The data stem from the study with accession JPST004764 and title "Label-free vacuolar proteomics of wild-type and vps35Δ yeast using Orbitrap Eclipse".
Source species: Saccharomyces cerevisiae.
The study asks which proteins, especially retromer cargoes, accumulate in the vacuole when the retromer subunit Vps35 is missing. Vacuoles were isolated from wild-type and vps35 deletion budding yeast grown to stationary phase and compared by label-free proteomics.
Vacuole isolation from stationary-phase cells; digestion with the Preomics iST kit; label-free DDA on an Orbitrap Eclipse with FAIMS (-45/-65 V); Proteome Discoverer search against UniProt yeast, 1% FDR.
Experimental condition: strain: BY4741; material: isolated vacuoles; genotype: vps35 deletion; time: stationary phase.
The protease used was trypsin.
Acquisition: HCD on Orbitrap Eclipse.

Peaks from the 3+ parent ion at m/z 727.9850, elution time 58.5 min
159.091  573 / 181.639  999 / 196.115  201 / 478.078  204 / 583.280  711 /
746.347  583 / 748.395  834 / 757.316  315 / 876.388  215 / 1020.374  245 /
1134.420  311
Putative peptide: M[+15.9949]HATNWFDDWNPEALYR
Confidence in the match: about even, 60%
Assignments: 748.395 is y6, 159.091 is W immonium, 757.316 is b6, 1134.420 is b9